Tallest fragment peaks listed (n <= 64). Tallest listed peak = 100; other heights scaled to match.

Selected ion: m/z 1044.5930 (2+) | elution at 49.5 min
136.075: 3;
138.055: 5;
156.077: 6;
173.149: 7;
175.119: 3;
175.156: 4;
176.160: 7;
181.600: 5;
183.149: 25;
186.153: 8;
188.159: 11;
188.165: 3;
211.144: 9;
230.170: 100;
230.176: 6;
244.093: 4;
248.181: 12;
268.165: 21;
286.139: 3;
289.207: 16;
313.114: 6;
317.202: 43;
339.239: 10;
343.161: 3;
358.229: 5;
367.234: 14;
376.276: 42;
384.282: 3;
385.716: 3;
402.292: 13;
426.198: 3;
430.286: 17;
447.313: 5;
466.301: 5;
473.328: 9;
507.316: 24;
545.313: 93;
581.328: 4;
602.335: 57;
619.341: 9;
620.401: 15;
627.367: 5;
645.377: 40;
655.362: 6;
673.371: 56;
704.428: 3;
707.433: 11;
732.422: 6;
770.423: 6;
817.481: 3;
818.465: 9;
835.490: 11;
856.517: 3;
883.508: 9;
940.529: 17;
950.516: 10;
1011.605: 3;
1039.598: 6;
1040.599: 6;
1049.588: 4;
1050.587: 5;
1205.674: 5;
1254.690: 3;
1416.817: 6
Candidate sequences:
1. [TMT6plex]-SLDGAPIGVVDQSLMK[TMT6plex], 99%
Chemical formula: C86[13C]8H160N20[15N]2O28S | Mass error: +0.6 ppm | Intensity explained: 81% | Cleavages seen: 15 of 15 | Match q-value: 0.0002 | Organism: Rattus norvegicus | Precursor neutral mass: 2087.171 Da | Order taken from the database: none
What each peak is: 230.170 = intact tag, 545.313 = b3, 602.335 = b4, 673.371 = b5, 317.202 = b1, 376.276 = y1, 645.377 = a5, 183.149 = int(PI-CO), 507.316 = y2, 268.165 = int(PIG), 430.286 = b2, 940.529 = b8, 289.207 = a1, 620.401 = y3, 367.234 = int(PIGV), 402.292 = a2, 707.433 = y4, 835.490 = y5, 950.516 = y6, 818.465 = y5-NH3, 211.144 = int(PI), 883.508 = b7, 655.362 = b5-H2O, 770.423 = b6, 1040.599 = b9 M+1, 1039.598 = b9, 466.301 = int(PIGVV), 1205.674 = y9, 581.328 = int(PIGVVD), 244.093 = int(DQ), 1049.588 = y7, 817.481 = y5-H2O, 286.139 = int(LDG), 1011.605 = a9, 343.161 = int(VDQ)

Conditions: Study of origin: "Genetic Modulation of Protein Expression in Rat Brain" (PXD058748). The sample originates from Rattus norvegicus. Sample details: material: whole brain. Cleavage enzyme: trypsin. The mass spectrometer used was Orbitrap Fusion, with HCD as the fragmentation method.